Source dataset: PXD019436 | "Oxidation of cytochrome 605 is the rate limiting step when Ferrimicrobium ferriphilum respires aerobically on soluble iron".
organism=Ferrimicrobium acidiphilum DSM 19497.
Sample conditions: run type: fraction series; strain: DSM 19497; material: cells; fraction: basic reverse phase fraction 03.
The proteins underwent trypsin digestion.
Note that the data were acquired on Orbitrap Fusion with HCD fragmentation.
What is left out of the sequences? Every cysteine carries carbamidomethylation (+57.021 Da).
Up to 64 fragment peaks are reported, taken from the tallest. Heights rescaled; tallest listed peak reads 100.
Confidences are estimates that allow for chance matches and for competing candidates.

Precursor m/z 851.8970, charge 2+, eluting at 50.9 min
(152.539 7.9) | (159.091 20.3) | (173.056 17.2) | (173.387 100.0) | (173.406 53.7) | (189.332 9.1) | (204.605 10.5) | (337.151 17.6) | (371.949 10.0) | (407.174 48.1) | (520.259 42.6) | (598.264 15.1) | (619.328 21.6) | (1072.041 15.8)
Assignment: GYWLVSADGGVFNFGN
Estimated confidence: good, 90%
Modified residues: none
Calculated monoisotopic mass: 1701.7787 Da
Mass error: +0.4 ppm
Share of listed intensity explained: 47%
Backbone bonds with an ion: 5 of 15
Source protein: Uncharacterized protein (FEAC_00480, A0A0D8FXQ7)
Position in protein: 153-168
Residues the ladder does not order: G1-W3, S6-V11, F12-N13, F14-N16
Peak identities: y3 +FGN at 337.151 | y5 +FN at 598.264 | b3 +GYW at 407.174 | b4 +L at 520.259 | b5 +V at 619.328 | y2-NH3 at 173.056 | Imm-W at 159.091